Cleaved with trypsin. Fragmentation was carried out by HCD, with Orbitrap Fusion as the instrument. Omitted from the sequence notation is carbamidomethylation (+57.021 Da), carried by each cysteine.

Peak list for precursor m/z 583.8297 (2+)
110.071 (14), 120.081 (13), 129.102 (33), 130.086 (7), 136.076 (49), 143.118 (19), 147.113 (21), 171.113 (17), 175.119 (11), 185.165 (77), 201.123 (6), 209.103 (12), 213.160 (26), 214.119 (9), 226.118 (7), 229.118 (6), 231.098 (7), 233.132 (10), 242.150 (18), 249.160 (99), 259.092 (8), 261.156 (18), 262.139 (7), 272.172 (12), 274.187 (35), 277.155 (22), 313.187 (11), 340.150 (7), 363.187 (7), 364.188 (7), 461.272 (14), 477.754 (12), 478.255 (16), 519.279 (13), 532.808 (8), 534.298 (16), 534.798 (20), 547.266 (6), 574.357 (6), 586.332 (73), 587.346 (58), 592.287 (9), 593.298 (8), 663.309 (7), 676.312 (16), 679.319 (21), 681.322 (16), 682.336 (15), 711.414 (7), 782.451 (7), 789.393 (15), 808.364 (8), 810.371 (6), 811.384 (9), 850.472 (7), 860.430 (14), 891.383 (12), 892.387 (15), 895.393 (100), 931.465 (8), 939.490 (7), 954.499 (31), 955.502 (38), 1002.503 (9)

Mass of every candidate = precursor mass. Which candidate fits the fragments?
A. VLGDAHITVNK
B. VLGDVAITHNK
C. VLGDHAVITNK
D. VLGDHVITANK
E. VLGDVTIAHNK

The answer is A, VLGDAHITVNK.

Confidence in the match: 0.99
Matched peaks: {"a2": 185.165, "y1-H2O": 129.102, "y9": 954.499, "b2": 213.160, "y1": 147.113, "y10++ M+1": 534.798, "y2": 261.156, "y10++": 534.298, "y4": 461.272, "immonium H": 110.071, "y9++": 477.754, "b6": 593.298, "y1-NH3": 130.086, "y7": 782.451, "y6": 711.414, "y5": 574.357}